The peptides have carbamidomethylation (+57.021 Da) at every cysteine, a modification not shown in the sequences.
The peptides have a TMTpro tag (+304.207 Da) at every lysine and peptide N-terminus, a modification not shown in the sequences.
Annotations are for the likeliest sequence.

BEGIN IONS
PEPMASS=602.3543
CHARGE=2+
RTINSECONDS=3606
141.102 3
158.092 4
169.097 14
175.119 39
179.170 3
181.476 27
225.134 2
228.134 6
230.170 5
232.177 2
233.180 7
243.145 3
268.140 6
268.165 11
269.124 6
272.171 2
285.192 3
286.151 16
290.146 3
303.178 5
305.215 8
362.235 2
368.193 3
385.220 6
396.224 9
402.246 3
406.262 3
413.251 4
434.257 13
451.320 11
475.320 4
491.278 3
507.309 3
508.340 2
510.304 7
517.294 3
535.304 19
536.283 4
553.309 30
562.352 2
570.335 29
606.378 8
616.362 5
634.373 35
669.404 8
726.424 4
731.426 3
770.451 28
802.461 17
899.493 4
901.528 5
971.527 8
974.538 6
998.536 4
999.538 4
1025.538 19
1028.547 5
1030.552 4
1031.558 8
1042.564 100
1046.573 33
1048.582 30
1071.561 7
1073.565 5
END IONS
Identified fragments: y1 +R 175.119, y2 +Q 303.178, y3 +V 402.246, y5 +PA 570.335, y6 +V 669.404, y7 +T 770.451, b1 +E 434.257, b2 +T 535.304, b3 +V 634.373, b4 +P 731.426, b5 +A 802.461, b6 +V 901.528, y1-NH3 158.092, y2-NH3 286.151, y3-NH3 385.220, y5-NH3 553.309, b2-H2O 517.294, b3-H2O 616.362, a1 406.262, a2 507.309, a3 606.378, internal-PA-CO 141.102, internal-PA 169.097, internal-VQ 228.134, internal-VPA 268.165, internal-PAVQ 396.224, intact tag 305.215
What it could be: {"ETVPAVQR": "near certain"}
Elemental formula: C46[13C]7H91N13[15N]2O16
Error: -0.3 ppm
Share of listed intensity explained: 48%
Bonds covered: 7 of 7
Protein match: Protein kinase C binding protein 1 (Zmynd8, Q80Y82)
Protein positions: 839-846
Organism: Mus musculus
Observed mass: 1202.694 Da
Order not shown by the fragments: none

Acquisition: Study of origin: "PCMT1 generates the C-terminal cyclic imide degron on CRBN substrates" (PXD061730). The study's record names Homo sapiens and Mus musculus. The study tests whether the enzyme PCMT1 forms the C-terminal cyclic imide degron recognised by cereblon (CRBN), and how PCMT1 and CRBN regulate substrates such as GLUL and PPA1. The deposited runs are high-pH fractions of one TMT-multiplexed proteome of hippocampus from wild-type and Crbn knockout mice, with 4 mice per genotype. Experimental condition: run type: fraction series; material: hippocampus; tmt channels: wild type and Crbn knockout mice (4 each); fraction: 14. Proteins were cut into peptides with trypsin. Recorded with HCD fragmentation (instrument: Orbitrap Eclipse).